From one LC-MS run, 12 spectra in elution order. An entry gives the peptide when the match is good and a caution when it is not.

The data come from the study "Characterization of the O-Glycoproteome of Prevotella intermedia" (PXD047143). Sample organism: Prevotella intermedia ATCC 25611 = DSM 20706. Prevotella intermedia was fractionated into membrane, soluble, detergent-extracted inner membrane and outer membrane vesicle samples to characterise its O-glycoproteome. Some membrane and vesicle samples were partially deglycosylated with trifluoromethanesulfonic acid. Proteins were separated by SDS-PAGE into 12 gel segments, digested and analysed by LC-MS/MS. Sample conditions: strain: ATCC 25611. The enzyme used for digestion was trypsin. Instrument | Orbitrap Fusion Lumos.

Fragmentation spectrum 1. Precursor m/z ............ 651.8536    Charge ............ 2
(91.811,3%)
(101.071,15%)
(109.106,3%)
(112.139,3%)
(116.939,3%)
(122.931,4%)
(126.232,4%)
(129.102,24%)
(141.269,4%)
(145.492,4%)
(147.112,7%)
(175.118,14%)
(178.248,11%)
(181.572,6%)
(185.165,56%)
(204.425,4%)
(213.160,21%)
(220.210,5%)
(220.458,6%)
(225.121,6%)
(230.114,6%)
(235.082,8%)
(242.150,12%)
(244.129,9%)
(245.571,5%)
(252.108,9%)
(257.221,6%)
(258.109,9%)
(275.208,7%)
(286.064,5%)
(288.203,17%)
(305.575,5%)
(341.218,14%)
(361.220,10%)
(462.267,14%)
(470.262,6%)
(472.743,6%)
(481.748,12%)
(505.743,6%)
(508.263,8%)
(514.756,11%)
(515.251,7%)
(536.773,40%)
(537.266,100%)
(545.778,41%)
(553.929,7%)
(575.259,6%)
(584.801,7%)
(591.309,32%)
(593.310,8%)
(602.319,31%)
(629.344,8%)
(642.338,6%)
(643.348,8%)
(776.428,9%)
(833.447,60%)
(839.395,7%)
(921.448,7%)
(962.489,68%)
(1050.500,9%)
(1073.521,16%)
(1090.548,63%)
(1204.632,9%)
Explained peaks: 175.118 = y1 +R, 361.220 = y3 +SV, 462.267 = y4 +T, 591.309 = y5 +E, 776.428 = y6 +K(cam), 833.447 = y7 +G, 962.489 = y8 +E, 481.748 = y8 2+, 1090.548 = y9 +Q, 545.778 = y9 2+, 602.319 = y10 2+ +L, 213.160 = b2 +VL, 341.218 = b3 +Q, 470.262 = b4 +E, 472.743 = y8-H2O 2+, 1073.521 = y9-NH3, 536.773 = y9-H2O 2+, 537.266 = y9-NH3 2+, 593.310 = y10-H2O 2+, 185.165 = a2, 230.114 = internal-QE-CO, 242.150 = internal-LQ, 258.109 = internal-QE, 101.071 = imm(Q)
Match: VLQEGK(cam)ETSVR [favoured]

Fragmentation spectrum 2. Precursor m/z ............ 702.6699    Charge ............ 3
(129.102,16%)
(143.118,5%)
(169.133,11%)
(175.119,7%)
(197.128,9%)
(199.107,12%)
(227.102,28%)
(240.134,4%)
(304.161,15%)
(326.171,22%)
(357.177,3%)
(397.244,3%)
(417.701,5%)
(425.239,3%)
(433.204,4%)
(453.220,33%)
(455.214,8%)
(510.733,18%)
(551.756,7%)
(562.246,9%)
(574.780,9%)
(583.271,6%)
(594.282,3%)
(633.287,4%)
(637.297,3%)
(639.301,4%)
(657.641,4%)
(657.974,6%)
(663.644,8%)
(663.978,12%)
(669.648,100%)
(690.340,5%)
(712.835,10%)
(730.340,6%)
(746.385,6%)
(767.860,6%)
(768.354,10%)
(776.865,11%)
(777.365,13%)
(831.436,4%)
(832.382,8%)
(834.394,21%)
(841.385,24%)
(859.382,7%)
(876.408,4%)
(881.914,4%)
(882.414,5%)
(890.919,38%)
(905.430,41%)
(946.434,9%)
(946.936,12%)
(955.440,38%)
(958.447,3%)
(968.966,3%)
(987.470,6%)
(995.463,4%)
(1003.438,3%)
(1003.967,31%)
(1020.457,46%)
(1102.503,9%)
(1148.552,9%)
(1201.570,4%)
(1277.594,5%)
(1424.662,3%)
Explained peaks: 175.119 = y1 +R, 304.161 = y2 +E, 433.204 = y3 +E, 562.246 = y4 +E, 690.340 = y5 +K, 777.365 = y6 +S, 834.394 = y7 +G, 417.701 = y7 2+, 905.430 = y8 +A, 453.220 = y8 2+, 1020.457 = y9 +N(deam), 510.733 = y9 2+, 1148.552 = y10 +K, 574.780 = y10 2+, 1277.594 = y11 +E, 639.301 = y11 2+, 1424.662 = y12 +F, 712.835 = y12 2+, 776.865 = y13 2+ +Q, 841.385 = y14 2+ +E, 890.919 = y15 2+ +V, 594.282 = y15 3+, 955.440 = y16 2+ +E, 637.297 = y16 3+, 1003.967 = y17 2+ +P, 669.648 = y17 3+, 197.128 = b2 +VP, 326.171 = b3 +E, 425.239 = b4 +V, 958.447 = b8, 1201.570 = b10 +KN(deam), 1003.438 = y9-NH3, 767.860 = y13-H2O 2+, 768.354 = y13-NH3 2+, 832.382 = y14-H2O 2+, 881.914 = y15-H2O 2+, 882.414 = y15-NH3 2+, 946.434 = y16-H2O 2+, 995.463 = y17-NH3 2+, 169.133 = a2, 397.244 = a4, 199.107 = internal-PE-CO, 227.102 = internal-PE, 357.177 = internal-VEQ, 455.214 = internal-PEVE, 583.271 = internal-PEVEQ, 730.340 = internal-PEVEQF, 946.936 = y16-H2O 2+ isotope
Match: VPEVEQFEKN(deam)AGSKEEER [secure]
PTMs: deamidation on N10 | Calculated mass: 2104.9913 Da | Stretches of unproven order: none

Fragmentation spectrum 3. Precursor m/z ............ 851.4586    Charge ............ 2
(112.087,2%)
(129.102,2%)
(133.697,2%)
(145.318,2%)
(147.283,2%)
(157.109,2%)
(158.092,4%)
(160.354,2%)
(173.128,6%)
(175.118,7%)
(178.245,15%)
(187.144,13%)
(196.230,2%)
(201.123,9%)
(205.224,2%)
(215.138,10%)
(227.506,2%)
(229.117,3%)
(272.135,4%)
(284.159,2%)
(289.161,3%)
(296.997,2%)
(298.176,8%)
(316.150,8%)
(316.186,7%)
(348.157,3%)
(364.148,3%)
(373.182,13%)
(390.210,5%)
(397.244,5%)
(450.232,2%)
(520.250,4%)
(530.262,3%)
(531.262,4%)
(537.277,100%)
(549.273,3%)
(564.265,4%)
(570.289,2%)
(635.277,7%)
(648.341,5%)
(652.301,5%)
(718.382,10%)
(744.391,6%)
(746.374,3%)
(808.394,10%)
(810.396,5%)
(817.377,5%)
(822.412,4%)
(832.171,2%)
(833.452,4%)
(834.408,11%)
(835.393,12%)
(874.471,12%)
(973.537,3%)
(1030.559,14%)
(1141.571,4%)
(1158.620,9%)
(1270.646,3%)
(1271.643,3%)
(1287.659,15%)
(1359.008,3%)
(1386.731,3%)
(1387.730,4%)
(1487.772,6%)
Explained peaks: 718.382 = y6, 874.471 = y8 +GV, 973.537 = y9 +V, 1030.559 = y10 +G, 1158.620 = y11 +Q, 1287.659 = y12 +E, 1386.731 = y13 +V, 1487.772 = y14 +T, 744.391 = y14 2+, 215.138 = b2 +TI, 316.186 = b3 +T, 129.102 = y1-H2O, 1270.646 = y12-NH3, 298.176 = b3-H2O, 397.244 = b4-H2O, 187.144 = a2, 112.087 = imm(R-NH3), 1271.643 = y12-NH3 isotope, 1387.730 = y13 isotope
Match: TITVEQGVGVGE(me)TNRK [favoured] or TITVEQGVGVGETNR(me)K [outside chance]
Positional isomers that this scan does not fully resolve.

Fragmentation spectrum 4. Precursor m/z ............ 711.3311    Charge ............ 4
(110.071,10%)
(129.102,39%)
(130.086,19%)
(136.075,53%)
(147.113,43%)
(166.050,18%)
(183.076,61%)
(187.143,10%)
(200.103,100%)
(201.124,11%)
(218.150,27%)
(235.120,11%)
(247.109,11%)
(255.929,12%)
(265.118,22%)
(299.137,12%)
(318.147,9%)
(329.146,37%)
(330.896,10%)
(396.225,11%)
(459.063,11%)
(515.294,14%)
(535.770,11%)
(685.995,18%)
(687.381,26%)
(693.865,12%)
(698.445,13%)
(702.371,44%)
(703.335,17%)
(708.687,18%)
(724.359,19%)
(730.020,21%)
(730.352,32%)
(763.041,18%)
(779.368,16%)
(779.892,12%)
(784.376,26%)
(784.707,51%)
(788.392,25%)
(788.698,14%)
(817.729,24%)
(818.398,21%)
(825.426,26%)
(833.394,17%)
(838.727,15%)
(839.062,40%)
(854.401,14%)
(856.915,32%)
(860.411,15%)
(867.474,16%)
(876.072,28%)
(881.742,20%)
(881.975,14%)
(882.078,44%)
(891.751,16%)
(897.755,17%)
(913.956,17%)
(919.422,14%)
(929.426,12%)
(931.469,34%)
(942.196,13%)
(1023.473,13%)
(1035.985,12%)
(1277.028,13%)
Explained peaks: 147.113 = y1 +K, 218.150 = y2 +A, 931.469 = y8, 724.359 = y14 2+, 788.392 = y15 2+ +Q, 856.915 = y16 2+ +H, 730.020 = y20 3+, 784.376 = y21 3+ +Y, 838.727 = y22 3+ +Y, 881.742 = y23 3+ +E, 200.103 = b2 +AQ, 329.146 = b3 +E, 129.102 = y1-H2O, 130.086 = y1-NH3, 201.124 = y2-NH3, 183.076 = b2-NH3, 110.071 = imm(H), 136.075 = imm(Y), 730.352 = y20 3+ isotope, 784.707 = y21 3+ isotope, 839.062 = y22 3+ isotope, 882.078 = y23 3+ isotope
Match: AQEYYNTM(ox)LHQGGPAPHPM(diox)PGWLAK [outside chance] or AQEYYNTM(ox)LHQGGPAPHPMPGW(diox)LAK [outside chance]
Positional isomers that this scan does not fully resolve.

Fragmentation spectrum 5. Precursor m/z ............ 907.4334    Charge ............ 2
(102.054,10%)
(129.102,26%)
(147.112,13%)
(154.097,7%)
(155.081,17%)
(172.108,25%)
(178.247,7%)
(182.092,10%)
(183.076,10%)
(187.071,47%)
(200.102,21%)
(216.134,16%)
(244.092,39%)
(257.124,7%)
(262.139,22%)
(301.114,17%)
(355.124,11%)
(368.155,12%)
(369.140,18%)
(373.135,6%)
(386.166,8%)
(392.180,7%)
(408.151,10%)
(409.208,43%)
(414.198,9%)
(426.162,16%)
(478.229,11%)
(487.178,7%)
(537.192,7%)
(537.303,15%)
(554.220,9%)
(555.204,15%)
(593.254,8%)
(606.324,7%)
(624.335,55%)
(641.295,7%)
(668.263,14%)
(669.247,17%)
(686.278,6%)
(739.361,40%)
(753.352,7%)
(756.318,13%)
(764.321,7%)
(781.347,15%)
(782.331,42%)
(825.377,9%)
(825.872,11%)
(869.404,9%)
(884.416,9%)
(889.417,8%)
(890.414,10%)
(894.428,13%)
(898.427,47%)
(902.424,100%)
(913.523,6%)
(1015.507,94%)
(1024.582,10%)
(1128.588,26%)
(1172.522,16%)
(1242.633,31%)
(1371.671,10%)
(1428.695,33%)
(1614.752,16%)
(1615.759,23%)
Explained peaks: 147.112 = y1 +K, 262.139 = y2 +D, 409.208 = y3 +F, 537.303 = y4 +K, 200.102 = b2 +QA, 257.124 = b3 +G, 386.166 = b4 +E, 686.278 = b7 +GEN, 129.102 = y1-H2O, 392.180 = y3-NH3, 894.428 = y7-H2O, 182.092 = b2-H2O, 183.076 = b2-NH3, 368.155 = b4-H2O, 369.140 = b4-NH3, 426.162 = b5-NH3, 554.220 = b6-H2O, 555.204 = b6-NH3, 668.263 = b7-H2O, 669.247 = b7-NH3, 781.347 = b8-H2O, 782.331 = b8-NH3, 172.108 = a2, 244.092 = internal-GEG, 301.114 = internal-GEN, 373.135 = internal-GEGE, 414.198 = internal-GENI, 102.054 = imm(E)
Match: QAGEGENITYDPKFDK selected as M+2 [probable]
PTMs: none | Calculated mass: 1810.8374 Da | Stretches of unproven order: Q1-A2, G5-N7, I8-P12

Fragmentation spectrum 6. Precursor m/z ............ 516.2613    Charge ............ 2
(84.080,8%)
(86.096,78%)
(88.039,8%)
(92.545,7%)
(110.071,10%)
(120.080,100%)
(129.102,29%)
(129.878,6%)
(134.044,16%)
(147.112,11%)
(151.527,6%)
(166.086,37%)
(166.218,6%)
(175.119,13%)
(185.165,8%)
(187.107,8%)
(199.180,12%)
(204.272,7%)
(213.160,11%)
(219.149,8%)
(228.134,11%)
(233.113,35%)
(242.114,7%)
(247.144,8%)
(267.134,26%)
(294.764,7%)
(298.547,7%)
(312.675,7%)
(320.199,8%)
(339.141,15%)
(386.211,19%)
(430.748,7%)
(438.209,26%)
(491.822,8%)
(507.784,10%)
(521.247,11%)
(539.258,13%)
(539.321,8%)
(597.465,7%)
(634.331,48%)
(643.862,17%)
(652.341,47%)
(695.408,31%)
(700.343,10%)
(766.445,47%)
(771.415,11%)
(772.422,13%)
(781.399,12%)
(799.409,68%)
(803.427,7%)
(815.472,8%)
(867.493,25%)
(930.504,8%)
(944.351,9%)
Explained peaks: 134.044 = y1 +D, 233.113 = y2 +V, 339.141 = b3 +SNH, 438.209 = b4 +V, 539.258 = b5 +T, 652.341 = b6 +L, 799.409 = b7 +F, 521.247 = b5-H2O, 634.331 = b6-H2O, 781.399 = b7-H2O, 771.415 = a7, 219.149 = internal-FV-CO, 247.144 = internal-FV, 86.096 = imm(L/I), 88.039 = imm(D), 110.071 = imm(H), 120.080 = imm(F)
Match: SNHVTLFVD [secure]
PTMs: none | Calculated mass: 1030.5084 Da | Species: Prevotella intermedia | Stretches of unproven order: S1-H3

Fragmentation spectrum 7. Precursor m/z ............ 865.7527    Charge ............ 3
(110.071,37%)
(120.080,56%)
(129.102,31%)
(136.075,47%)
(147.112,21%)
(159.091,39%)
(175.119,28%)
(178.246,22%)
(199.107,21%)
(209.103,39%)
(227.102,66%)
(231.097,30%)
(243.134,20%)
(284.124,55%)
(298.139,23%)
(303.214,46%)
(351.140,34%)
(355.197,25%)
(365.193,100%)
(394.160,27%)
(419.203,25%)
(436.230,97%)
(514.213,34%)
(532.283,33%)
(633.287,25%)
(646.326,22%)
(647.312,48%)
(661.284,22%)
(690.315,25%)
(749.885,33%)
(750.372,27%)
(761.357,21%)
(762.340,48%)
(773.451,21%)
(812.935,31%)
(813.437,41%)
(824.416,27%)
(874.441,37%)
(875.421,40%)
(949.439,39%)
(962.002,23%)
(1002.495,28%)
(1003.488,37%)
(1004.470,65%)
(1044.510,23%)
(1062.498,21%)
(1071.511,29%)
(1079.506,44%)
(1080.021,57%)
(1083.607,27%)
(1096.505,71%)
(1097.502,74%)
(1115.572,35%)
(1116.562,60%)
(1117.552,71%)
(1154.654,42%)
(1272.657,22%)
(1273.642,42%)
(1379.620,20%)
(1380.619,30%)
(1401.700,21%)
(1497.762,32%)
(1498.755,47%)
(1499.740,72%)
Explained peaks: 147.112 = y1 +K, 303.214 = y2 +R, 532.283 = y4 +ND, 646.326 = y5 +N, 1002.495 = y8 +ELN, 1115.572 = y9 +I, 1273.642 = y11 +GT, 1499.740 = y13 +PE, 750.372 = y13 2+, 365.193 = b3 +LNH, 436.230 = b4 +A, 949.439 = b9, 1096.505 = b10 +F, 1379.620 = b13 +PEG, 690.315 = b13 2+, 129.102 = y1-H2O, 1071.511 = y19-H2O 2+, 419.203 = b4-NH3, 284.124 = internal-PEG, 298.139 = internal-APE, 514.213 = internal-PEATD, 661.284 = internal-PEATDF, 110.071 = imm(H), 120.080 = imm(F), 1097.502 = b10 isotope, 1380.619 = b13 isotope
Match: LNHAPEATDFPEGTIELNNNDRK [favoured]

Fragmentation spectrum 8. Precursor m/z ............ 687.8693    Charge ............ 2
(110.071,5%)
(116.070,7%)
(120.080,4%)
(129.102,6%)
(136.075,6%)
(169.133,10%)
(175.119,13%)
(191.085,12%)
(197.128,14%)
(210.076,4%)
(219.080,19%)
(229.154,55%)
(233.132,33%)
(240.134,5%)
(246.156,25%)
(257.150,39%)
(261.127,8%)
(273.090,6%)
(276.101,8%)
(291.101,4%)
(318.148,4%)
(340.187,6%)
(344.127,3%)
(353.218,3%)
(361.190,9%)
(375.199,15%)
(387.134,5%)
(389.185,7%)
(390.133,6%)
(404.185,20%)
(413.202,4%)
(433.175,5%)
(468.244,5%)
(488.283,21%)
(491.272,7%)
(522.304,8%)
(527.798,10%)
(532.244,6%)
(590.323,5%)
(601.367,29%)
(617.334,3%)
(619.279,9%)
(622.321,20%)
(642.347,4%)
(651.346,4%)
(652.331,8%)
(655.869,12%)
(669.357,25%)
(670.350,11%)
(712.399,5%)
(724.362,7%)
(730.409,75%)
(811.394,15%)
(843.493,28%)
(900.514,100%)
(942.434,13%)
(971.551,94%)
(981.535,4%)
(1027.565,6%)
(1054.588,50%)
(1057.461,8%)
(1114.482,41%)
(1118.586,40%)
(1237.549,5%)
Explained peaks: 175.119 = y1 +R, 246.156 = y2 +A, 375.199 = y3 +E, 488.283 = y4 +I, 601.367 = y5 +I, 730.409 = y6 +E, 843.493 = y7 +I, 900.514 = y8 +G, 971.551 = y9 +A, 1118.586 = y10 +M(ox), 257.150 = b2 +LE(me), 404.185 = b3 +M(ox), 532.244 = b5 +AG, 712.399 = y6-H2O, 1054.588 = y10-CH4SO, 622.321 = y11-H2O 2+, 340.187 = b3-CH4SO, 468.244 = b5-CH4SO, 229.154 = a2, 655.869 = parent-CH4SO 2+, 191.085 = internal-M(ox)A-CO, 219.080 = internal-M(ox)A, 273.090 = internal-E(me)M(ox)-H2O, 276.101 = internal-M(ox)AG, 291.101 = internal-E(me)M(ox), 389.185 = internal-M(ox)AGI
Match: LE(me)M(ox)AGIEIIEAR [probable]
PTMs: methylation on E2 and oxidation on M3 | Calculated mass: 1373.7225 Da | Stretches of unproven order: L1-E2

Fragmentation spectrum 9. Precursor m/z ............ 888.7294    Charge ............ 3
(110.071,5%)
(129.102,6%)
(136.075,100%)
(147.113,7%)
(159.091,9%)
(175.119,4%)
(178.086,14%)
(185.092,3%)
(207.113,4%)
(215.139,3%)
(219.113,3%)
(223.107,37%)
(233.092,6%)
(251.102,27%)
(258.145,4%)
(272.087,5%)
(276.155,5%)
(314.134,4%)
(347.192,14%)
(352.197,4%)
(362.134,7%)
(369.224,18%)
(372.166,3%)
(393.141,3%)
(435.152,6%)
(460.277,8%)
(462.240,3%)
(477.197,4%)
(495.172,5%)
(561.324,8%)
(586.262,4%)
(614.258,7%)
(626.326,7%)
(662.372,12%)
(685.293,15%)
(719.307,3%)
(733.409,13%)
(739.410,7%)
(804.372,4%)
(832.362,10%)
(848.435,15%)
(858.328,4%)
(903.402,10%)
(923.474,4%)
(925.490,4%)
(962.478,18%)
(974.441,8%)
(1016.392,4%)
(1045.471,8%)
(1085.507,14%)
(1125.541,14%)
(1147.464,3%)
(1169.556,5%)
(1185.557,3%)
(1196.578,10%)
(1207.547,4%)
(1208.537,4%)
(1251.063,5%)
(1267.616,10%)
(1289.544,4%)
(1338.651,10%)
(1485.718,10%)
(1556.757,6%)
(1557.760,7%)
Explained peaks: none made
Match: unknown

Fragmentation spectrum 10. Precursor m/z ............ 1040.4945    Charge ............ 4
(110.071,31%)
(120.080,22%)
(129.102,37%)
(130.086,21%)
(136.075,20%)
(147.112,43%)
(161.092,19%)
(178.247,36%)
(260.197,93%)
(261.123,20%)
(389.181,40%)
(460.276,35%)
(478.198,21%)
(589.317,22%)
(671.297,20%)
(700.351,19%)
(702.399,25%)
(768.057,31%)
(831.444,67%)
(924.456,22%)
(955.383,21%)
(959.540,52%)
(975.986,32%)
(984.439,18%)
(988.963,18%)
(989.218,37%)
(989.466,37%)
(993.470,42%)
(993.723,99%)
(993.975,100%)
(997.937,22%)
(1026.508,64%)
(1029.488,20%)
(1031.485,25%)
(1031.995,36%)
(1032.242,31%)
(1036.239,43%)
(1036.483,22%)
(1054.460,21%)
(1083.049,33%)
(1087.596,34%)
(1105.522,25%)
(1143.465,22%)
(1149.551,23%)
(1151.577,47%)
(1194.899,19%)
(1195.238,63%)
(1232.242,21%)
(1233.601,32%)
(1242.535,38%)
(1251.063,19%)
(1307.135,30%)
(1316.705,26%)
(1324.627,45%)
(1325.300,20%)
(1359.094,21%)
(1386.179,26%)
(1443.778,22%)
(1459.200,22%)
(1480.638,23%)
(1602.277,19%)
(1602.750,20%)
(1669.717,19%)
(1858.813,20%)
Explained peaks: 147.112 = y1 +K, 260.197 = y2 +L, 460.276 = y4 +AE, 589.317 = y5 +E, 702.399 = y6 +I, 831.444 = y7 +E, 959.540 = y8 +K, 1087.596 = y9 +Q, 1443.778 = y12 +QDL, 975.986 = y16 2+, 1026.508 = y17 2+ +T, 1083.049 = y18 2+ +I, 1151.577 = y19 2+ +H, 768.057 = y19 3+, 1459.200 = y24 2+, 1194.899 = y30 3+, 993.470 = y33 4+ +PYQ, 1143.465 = b10, 1242.535 = b11 +V, 997.937 = b17 2+, 129.102 = y1-H2O, 130.086 = y1-NH3, 161.092 = a2, 1036.239 = parent-NH3 4+, 261.123 = internal-PY, 389.181 = internal-PYQ, 110.071 = imm(H), 120.080 = imm(F), 136.075 = imm(Y), 993.723 = y33 4+ isotope, 993.975 = y33 4+ 2nd isotope, 1036.483 = parent-NH3 4+ isotope, 1195.238 = y30 3+ isotope
Match: STPYQHN(deam)EGQVFGTFYHITYQSEQDLQKEIEAELK [uncertain] or STPYQ(deam)HNEGQVFGTFYHITYQSEQDLQKEIEAELK [outside chance] or STPYQHNEGQ(deam)VFGTFYHITYQSEQDLQKEIEAELK [outside chance]
Positional isomers that this scan does not fully resolve.

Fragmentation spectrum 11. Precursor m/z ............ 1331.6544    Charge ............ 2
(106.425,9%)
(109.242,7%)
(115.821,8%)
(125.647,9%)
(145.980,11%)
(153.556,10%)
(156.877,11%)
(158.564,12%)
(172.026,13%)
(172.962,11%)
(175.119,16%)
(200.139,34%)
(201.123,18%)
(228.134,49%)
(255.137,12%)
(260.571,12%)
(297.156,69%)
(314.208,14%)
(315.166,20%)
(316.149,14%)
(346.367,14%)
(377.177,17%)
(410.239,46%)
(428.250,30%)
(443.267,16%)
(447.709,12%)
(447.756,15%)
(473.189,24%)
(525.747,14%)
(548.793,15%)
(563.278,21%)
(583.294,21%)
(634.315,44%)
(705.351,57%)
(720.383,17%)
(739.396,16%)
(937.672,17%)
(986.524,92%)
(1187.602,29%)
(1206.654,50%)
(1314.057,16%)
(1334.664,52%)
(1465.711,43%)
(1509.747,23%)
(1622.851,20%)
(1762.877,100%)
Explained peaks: 175.119 = y1 +R, 377.177 = y3 +SD, 563.278 = y5 +SV, 634.315 = y6 +A, 705.351 = y7 +A, 986.524 = y10 +PAL, 1187.602 = y12 +SN, 1334.664 = y13 +F, 1465.711 = y14 +M, 1762.877 = y17 +PSL, 228.134 = b2 +NI, 315.166 = b3 +S, 428.250 = b4 +I, 297.156 = b3-H2O, 410.239 = b4-H2O, 200.139 = a2, 201.123 = internal-IS, 314.208 = internal-ISI, 473.189 = internal-IEDD
Match: NISIIEDDPSLMFSNPALAASVSDR [secure]
PTMs: none | Calculated mass: 2661.2956 Da | Stretches of unproven order: N1-I2, I5-D8, P9-L11, S14-N15, P16-L18, S21-V22, S23-D24

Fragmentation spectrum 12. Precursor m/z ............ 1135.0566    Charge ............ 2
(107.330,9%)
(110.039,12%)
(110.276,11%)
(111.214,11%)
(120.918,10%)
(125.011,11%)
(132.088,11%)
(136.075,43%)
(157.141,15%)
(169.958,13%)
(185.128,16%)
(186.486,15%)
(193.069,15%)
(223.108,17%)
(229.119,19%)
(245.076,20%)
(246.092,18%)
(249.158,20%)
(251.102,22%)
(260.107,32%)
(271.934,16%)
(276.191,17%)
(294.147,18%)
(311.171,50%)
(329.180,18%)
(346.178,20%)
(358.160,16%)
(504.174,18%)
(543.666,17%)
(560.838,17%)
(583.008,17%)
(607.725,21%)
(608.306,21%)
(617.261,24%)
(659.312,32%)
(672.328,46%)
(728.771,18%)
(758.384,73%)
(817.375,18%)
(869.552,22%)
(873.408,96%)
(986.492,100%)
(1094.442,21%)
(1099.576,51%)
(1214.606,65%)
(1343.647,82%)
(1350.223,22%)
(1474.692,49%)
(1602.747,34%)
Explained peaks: 659.312 = b6, 758.384 = b7 +V, 873.408 = b8 +D, 986.492 = b9 +I, 1099.576 = b10 +L, 1214.606 = b11 +D, 1343.647 = b12 +E, 672.328 = b12 2+, 1474.692 = b13 +M, 1602.747 = b14 +Q, 294.147 = a3, 185.128 = internal-IA, 223.108 = internal-SY-CO, 229.119 = internal-DI, 245.076 = internal-DE, 251.102 = internal-SY, 260.107 = internal-MQ, 311.171 = internal-QIS-H2O, 329.180 = internal-QIS, 358.160 = internal-LDE, 504.174 = internal-DEMQ, 136.075 = imm(Y)
Match: ASYSHLVDILDEMQISYIAT [probable]
PTMs: none | Calculated mass: 2268.0984 Da | Stretches of unproven order: A1-L6, I15-T20